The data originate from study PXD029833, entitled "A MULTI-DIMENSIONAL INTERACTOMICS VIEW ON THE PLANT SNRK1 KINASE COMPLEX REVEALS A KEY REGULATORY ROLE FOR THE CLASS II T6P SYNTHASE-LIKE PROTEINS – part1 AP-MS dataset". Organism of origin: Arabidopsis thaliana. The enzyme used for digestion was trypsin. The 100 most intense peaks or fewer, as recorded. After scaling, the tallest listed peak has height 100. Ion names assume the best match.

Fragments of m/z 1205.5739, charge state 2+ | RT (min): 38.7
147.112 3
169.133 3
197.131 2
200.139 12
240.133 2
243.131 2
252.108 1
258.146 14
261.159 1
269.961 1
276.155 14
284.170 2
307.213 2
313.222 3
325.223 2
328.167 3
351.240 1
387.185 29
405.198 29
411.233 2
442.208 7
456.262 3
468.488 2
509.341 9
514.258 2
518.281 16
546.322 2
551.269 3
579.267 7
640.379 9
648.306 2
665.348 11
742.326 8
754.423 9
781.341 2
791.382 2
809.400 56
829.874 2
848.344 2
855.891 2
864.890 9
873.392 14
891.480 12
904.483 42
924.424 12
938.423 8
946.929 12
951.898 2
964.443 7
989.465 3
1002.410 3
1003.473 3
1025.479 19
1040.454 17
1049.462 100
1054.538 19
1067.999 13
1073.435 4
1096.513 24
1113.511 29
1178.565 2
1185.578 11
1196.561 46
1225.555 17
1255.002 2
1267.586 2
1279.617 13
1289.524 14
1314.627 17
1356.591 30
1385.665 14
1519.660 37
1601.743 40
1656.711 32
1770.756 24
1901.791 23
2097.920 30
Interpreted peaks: y1 = 147.11; y2 = 276.16; y3 = 405.20; y4 = 518.28; y5 = 665.35; y7 = 809.40; y8 = 924.42; y9 = 1025.48; y10 = 1096.51; y11 = 1225.56; y12 = 1356.59; y13 = 1519.66; y14 = 1656.71; y15 = 1770.76; y16 = 1901.79; y18 = 2097.92; y18^2 = 1049.46; y19^2 = 1113.51; b3 = 313.22; b5 = 509.34; b6 = 640.38; b7 = 754.42; b8 = 891.48; b9 = 1054.54; b10 = 1185.58; b11 = 1314.63; b12 = 1385.67; b14 = 1601.74; b15^2 = 829.87; b16^2 = 873.39; b17^2 = 946.93; b18^2 = 1003.47; b19^2 = 1068.00; y2-H2O = 258.15; y3-H2O = 387.19; y7-H2O = 791.38; y18-H2O^2 = 1040.45; b16-NH3^2 = 864.89; b17-NH3^2 = 938.42; precursor-H2O^2 = 1196.56; internal AK = 200.14; internal IE = 243.13; internal NH = 252.11; internal FI = 261.16; internal KPV = 325.22; internal PVM = 328.17; internal PVMN = 442.21; internal KPVM = 456.26; internal PVMNH = 579.27; internal PVMNHY = 742.33
Match: IAKPVMNHYMEATDGSFIEEK
Confidence in the match: 0.99
Modified residues: none
Formula: C106H164N26O34S2
Calculated monoisotopic mass: 2409.1345 Da
Share of listed intensity explained: 87%
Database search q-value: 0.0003
Measured neutral mass: 2409.133 Da